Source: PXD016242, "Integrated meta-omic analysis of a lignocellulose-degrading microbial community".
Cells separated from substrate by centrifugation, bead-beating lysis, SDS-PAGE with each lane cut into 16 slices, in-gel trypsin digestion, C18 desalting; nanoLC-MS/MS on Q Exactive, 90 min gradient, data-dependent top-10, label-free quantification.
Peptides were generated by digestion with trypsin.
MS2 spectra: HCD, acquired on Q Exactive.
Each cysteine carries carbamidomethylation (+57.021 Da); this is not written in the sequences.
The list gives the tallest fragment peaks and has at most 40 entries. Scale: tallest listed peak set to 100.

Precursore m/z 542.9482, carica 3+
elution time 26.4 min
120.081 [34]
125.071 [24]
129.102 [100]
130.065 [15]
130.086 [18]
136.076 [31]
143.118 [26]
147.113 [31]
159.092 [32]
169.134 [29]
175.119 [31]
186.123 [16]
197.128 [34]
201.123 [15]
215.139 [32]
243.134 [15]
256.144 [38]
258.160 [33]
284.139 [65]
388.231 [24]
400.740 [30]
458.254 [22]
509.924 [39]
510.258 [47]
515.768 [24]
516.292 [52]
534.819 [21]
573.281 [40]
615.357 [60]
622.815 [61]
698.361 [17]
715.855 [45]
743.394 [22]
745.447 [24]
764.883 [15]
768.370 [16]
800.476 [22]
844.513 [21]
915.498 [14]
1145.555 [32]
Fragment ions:
175.119 → y1+
388.231 → y3+
516.292 → y4+
615.357 → y5+
800.476 → y7+
400.740 → y7++
915.498 → y8+
458.254 → y8++
515.768 → y9++
1145.555 → y10+
573.281 → y10++
622.815 → y11++
715.855 → y12++
509.924 → y13+++
197.128 → b2+
169.134 → a2+
186.123 → internal GK
256.144 → internal PW-CO
284.139 → internal PW
159.092 → Imm-W
510.258 → y13+++ isotope
Best hit: VPWVDDN[+0.9840]GKVQVNR - near certain
Modified residues: deamidation on N7; Molecular formula: C71H111N21O23; Intensity explained: 60%; Protein match: Glutamate dehydrogenase (Cthe_0374, A3DCD3); Location: 62-75; Taxon: Acetivibrio thermocellus; Residues the ladder does not order: G8-K9, V12-N13